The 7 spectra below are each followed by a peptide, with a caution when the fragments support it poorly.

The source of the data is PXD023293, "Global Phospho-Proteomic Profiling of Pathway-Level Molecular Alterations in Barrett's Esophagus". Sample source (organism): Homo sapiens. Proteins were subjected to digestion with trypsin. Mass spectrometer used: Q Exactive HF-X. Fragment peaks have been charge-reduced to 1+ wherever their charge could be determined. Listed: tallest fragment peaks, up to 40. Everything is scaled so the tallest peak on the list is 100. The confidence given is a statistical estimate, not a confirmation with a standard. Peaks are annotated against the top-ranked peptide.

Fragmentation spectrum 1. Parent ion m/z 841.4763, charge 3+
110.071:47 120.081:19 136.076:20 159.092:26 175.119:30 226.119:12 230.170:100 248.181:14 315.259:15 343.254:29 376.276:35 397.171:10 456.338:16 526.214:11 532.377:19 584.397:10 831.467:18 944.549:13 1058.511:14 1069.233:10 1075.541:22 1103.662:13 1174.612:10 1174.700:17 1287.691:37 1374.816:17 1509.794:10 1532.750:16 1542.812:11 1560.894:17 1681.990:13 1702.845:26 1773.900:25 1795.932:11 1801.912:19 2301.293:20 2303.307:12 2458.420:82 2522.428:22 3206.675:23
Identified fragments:
230.170 intact tag
315.259 a1
343.254 b1
376.276 y1
456.338 b2
584.397 b3
2522.428 prec
Best match: [+229.1629]-LIQLM[+15.9949]EEIMAEK[+229.1629]ENK[+229.1629]
Conf.: 0.45
Alternatives: [+229.1629]-LIQLMEEIM[+15.9949]AEK[+229.1629]ENK[+229.1629] [0.40]
Protein match: Probable ATP-dependent RNA helicase DDX17 (DDX17, Q92841)

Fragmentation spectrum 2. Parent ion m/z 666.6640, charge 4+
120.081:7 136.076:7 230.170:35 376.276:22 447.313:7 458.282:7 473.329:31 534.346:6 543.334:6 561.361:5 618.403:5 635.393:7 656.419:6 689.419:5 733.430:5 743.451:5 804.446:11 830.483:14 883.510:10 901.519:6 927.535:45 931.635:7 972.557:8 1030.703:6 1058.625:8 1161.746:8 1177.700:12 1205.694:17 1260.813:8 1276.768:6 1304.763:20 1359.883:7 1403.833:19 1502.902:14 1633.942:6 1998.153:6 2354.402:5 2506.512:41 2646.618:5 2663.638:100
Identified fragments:
120.081 immonium F
230.170 intact tag
376.276 y1
458.282 b2
473.329 y2
689.419 int(MVTK[+229.1629])
931.635 y4
1030.703 y5
1058.625 b5
1161.746 y6
1177.700 a6
1205.694 b6
1260.813 y7
1276.768 a7
1304.763 b7
1359.883 y8
1403.833 b8
1502.902 b9
1633.942 b10
2663.638 prec
Best match: [+229.1629]-IDEK[+229.1629]NFVVVMVTK[+229.1629]PK[+229.1629]
Conf.: 0.99
Alternatives: none found
Protein match: UV excision repair protein RAD23 homolog B (RAD23B, P54727)
Residues whose order the peaks leave open: I1-D2, E3-N5, T12-K13

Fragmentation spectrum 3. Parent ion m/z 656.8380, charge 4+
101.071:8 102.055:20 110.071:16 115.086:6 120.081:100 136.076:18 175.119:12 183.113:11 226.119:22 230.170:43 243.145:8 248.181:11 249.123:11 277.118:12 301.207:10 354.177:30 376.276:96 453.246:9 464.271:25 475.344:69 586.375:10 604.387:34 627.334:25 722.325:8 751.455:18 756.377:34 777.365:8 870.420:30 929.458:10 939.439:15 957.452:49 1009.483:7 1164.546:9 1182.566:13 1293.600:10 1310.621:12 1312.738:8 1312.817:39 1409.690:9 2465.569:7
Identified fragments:
101.071 immonium Q
102.055 immonium E
120.081 immonium F
136.076 immonium Y
226.119 int(PQ)
230.170 intact tag
249.123 int(EF-CO)
277.118 int(EF)
301.207 b1
354.177 int(PQQ)
376.276 y1
453.246 int(PQQV)
464.271 b2
475.344 y2
586.375 y3-H2O
604.387 y3
627.334 b3
751.455 y4
756.377 b4
870.420 b5
929.458 a6
939.439 b6-H2O
957.452 b6
1164.546 b8-H2O
1182.566 b8
1293.600 b9-NH3
1310.621 b9
1409.690 b10
Best match: [+229.1629]-AYYENSPQQVFSTEFEVK[+229.1629]
Conf.: 0.99
Alternatives: none found
Protein match: Complement C3 (C3, P01024)
Residues whose order the peaks leave open: P7-Q8, F11-E14

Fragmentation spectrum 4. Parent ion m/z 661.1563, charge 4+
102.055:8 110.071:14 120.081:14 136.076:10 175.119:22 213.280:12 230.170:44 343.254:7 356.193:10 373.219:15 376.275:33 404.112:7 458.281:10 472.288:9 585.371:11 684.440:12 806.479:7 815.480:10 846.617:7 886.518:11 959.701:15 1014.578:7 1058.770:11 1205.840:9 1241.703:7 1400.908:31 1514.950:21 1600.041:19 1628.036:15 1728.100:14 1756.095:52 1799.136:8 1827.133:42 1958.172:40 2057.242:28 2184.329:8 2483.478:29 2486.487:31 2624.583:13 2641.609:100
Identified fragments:
175.119 y1
230.170 intact tag
343.254 b1
356.193 y3-NH3
373.219 y3
458.281 b2
472.288 y4
585.371 y5
684.440 y6
815.480 y7
886.518 y8
1014.578 y9
1241.703 y11
1400.908 b6
1514.950 b7
1600.041 a8
1628.036 b8
1728.100 a9
1756.095 b9
1799.136 a10
1827.133 b10
1958.172 b11
2057.242 b12
2184.329 y15
2641.609 prec
Best match: [+229.1629]-LDLK[+229.1629]K[+229.1629]DNIQAMVIVPTR
Conf.: 0.99
Alternatives: none found
Protein match: Probable ATP-dependent RNA helicase DDX6 (DDX6, P26196)
Residues whose order the peaks leave open: L3-D6, P15-T16

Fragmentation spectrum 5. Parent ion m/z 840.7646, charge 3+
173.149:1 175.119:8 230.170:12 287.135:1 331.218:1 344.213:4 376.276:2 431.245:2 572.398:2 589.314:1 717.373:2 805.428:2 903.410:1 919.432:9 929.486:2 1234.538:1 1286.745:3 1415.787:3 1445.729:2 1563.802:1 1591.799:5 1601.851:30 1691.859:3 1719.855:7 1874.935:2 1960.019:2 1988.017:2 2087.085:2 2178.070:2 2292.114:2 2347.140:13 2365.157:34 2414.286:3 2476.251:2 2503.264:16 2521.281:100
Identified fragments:
175.119 y1
230.170 intact tag
287.135 y2-NH3
344.213 b1
431.245 b2
589.314 b4
717.373 b5
919.432 b7
929.486 y8
1234.538 b10
1286.745 y9
1415.787 y10
1563.802 a11
1591.799 b11
1601.851 y12
1691.859 a12
1719.855 b12
Best match: [+229.1629]-NSGTQSDGEEK[+229.1629]QPGLVMER
Conf.: 0.99
Alternatives: none found
Protein match: LLGL scribble cell polarity complex component 2 (LLGL2, Q6P1M3)
Residues whose order the peaks leave open: G3-T4, S6-D7, G8-E9, P13-E18

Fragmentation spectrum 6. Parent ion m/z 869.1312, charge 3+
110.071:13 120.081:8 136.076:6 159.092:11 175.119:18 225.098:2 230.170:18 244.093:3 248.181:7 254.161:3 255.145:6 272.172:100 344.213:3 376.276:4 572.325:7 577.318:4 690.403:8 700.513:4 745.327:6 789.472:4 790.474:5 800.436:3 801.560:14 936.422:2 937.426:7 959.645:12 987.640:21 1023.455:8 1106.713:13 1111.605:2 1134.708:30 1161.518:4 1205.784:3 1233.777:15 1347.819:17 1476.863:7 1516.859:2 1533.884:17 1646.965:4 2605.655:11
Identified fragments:
120.081 immonium F
159.092 immonium W
175.119 y1
230.170 intact tag
244.093 int(NE)
254.161 y2-H2O
255.145 y2-NH3
272.172 y2
700.513 b2
745.327 y6
801.560 b3
959.645 a4
987.640 b4
1106.713 a5
1134.708 b5
1205.784 a6
1233.777 b6
1347.819 b7
1476.863 b8
1516.859 b9-NH3
1533.884 b9
1646.965 b10
Best match: [+229.1629]-K[+229.1629]LTWFVNEGLVDGWDDPR
Conf.: 0.99
Alternatives: none found
Protein match: Bifunctional glutamate/proline--tRNA ligase (EPRS1, P07814)
Residues whose order the peaks leave open: K1-L2, V11-D12, G13-D16

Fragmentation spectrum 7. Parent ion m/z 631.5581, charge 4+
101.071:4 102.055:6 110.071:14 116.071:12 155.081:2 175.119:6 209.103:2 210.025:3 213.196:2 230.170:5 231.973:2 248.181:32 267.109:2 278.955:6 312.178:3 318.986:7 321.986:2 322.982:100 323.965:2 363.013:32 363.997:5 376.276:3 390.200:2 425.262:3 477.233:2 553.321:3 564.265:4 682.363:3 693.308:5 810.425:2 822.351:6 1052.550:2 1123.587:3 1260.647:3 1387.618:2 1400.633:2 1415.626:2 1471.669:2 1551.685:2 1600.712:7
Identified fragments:
101.071 immonium Q
102.055 immonium E
110.071 immonium H
175.119 y1
230.170 intact tag
312.178 y2
390.200 b1
425.262 y3
477.233 b2
553.321 y4
564.265 b3
682.363 y5
693.308 b4
810.425 y6
822.351 b5
1052.550 y8
1123.587 y9
1260.647 y10
1400.633 b10
1471.669 b11
1600.712 b12
Best match: [+229.1629]-C[+57.0215]SSEEAQLEHAELQEQLHR
Conf.: 0.99
Alternatives: none found
Protein match: FYVE and coiled-coil domain-containing protein 1 (FYCO1, Q9BQS8)
Residues whose order the peaks leave open: A6-E9